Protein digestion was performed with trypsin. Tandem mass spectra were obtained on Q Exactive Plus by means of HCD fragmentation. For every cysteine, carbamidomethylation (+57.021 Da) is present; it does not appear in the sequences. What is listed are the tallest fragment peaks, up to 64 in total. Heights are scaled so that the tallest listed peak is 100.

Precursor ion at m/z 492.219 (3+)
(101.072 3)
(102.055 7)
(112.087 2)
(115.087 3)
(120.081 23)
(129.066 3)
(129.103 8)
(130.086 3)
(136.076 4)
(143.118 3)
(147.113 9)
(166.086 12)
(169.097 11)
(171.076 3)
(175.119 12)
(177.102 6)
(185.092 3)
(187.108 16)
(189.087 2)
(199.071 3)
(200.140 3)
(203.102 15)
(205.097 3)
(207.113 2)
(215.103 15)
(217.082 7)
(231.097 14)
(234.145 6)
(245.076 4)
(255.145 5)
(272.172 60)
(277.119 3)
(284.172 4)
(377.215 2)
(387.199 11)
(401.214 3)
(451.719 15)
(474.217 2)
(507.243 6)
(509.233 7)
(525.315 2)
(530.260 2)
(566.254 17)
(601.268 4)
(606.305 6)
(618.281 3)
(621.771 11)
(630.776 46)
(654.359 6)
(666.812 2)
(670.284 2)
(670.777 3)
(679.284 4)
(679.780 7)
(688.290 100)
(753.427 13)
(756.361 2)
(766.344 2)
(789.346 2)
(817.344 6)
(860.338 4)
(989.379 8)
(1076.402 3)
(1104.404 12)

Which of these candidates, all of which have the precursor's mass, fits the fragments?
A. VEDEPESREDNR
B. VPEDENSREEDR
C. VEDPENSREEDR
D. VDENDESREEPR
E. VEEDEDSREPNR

Which one? D, VDENDESREEPR. Matched b and y ions per candidate: 3 for A, 2 for B, 3 for C, 11 for D and 2 for E.

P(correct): 0.99
Fragment assignments: y1 175.119, y2 272.172, y3 401.214, y4 530.260, y6(2+) 387.199, y7(2+) 451.719, y8(2+) 509.233, y9(2+) 566.254, y10(2+) 630.776, y11(2+) 688.290, b2 215.103, y2-17 255.145, y6-17 756.361, y10-18(2+) 621.771, y11-18(2+) 679.284, y11-17(2+) 679.780, a2 187.108, internal ES-28 189.087, internal ES-18 199.071, internal ES 217.082, internal DE 245.076, E immonium 102.055, R-17 immonium 112.087